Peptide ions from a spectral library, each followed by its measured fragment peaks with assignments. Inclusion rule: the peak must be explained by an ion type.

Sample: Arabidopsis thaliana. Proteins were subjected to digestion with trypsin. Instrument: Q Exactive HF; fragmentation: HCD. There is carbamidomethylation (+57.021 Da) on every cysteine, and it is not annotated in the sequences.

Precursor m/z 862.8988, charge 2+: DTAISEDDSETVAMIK
147.113 5 y1
189.085 3 a2
199.072 30 b2-H2O
217.081 11 b2
260.197 6 y2
270.108 100 b3-H2O
272.161 2 int AIS
288.119 74 b3
373.208 13 a4
391.237 11 y3
401.202 15 b4
462.276 19 y4
488.234 5 b5
561.342 4 y5
662.388 3 y6
916.354 3 b9-H2O
993.487 10 y9
1108.517 19 y10
1237.558 23 y11
1324.594 90 y12
1437.673 9 y13
Confidence: 99%

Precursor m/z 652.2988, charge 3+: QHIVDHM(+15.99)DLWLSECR
110.072 39 immonium H
159.092 69 immonium W
249.098 85 b2-NH3
335.149 17 y2
430.201 10 b7-H2O^2
487.714 52 b8-H2O^2
488.205 54 b8-NH3^2
544.249 13 b9-H2O^2
551.221 100 y4
575.294 12 b5-H2O
576.287 11 b5-NH3
646.629 12 precursor-NH3^3
664.308 94 y5
681.787 12 y10^2
845.395 20 y13^2
850.384 85 y6
963.470 10 y7
1060.479 14 y8-H2O
1078.510 17 y8
1088.488 15 b9-NH3
Confidence: 99%